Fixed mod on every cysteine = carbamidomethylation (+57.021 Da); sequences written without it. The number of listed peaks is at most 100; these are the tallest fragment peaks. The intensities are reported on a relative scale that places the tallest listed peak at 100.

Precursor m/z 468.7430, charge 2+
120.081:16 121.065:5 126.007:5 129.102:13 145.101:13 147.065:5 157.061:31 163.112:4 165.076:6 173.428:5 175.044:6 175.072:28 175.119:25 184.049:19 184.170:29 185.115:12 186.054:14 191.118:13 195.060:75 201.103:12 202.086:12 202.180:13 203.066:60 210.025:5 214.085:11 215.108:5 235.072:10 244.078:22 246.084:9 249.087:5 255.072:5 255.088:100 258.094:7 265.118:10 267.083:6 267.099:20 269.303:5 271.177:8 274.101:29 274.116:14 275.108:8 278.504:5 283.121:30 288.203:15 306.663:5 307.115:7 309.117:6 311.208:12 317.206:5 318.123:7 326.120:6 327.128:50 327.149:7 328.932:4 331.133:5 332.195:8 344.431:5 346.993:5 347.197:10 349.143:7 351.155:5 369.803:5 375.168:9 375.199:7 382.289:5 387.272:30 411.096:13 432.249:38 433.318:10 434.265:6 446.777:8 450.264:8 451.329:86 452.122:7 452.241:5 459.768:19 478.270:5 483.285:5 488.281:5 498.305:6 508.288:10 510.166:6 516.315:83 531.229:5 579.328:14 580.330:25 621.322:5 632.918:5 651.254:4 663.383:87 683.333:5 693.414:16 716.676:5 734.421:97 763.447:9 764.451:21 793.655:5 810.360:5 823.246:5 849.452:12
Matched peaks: 175.119 (y1 +R), 288.203 (y2 +L), 387.272 (y3 +V), 516.315 (y4 +E), 663.383 (y5 +F), 332.195 (y5²⁺), 734.421 (y6 +A), 849.452 (y7 +D), 203.066 (b2 +SD), 274.101 (b3 +A), 271.177 (y2-NH3), 498.305 (y4-H2O), 175.072 (a2), 120.081 (Imm-F)
First choice: SDAFEVLR
Assignment confidence: 0.99
Modified residues: none
Formula: C41H65N11O14
Intensity explained: 31%
Bonds covered: 7 of 7
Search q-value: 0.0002

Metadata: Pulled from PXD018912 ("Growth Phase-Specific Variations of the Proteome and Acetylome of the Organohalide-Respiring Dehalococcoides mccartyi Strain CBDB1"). organism=Dehalococcoides mccartyi CBDB1. Experimental condition: strain: CBDB1; material: cells; medium: carbonate-buffered synthetic medium with acetate, hydrogen and 1,2,3-trichlorobenzene. Cleavage enzyme: trypsin.